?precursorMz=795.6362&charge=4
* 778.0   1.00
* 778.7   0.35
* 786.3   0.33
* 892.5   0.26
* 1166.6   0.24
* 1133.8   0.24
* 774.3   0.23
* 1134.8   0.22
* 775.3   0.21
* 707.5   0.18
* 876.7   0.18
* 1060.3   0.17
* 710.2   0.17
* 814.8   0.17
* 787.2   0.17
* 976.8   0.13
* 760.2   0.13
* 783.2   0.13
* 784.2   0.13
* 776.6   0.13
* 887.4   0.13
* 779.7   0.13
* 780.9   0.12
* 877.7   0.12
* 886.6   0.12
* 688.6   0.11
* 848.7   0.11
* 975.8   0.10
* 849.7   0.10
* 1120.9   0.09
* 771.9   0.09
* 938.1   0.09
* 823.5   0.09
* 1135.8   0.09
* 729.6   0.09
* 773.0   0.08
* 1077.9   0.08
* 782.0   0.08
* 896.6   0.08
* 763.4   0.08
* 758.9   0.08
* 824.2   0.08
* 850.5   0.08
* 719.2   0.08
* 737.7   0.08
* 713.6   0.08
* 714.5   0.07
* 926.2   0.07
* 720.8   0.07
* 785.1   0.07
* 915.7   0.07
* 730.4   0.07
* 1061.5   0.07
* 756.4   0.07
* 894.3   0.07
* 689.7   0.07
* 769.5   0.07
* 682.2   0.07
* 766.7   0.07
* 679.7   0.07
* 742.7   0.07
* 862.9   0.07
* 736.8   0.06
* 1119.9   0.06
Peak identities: none
Rank 1: unassigned

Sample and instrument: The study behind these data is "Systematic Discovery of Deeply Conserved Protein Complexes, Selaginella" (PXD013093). The sample comes from Selaginella moellendorffii. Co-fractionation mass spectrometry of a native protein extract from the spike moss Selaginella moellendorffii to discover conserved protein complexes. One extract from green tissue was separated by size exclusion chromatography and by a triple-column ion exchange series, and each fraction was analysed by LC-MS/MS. The sample: run type: fraction series; material: green tissue; extract: native protein extract, size exclusion chromatography; fraction: SEC fraction 26. The proteins had been digested by trypsin. The measurements were made on Orbitrap Fusion Lumos. Fragment masses are of low resolution, good to about 0.5 m/z.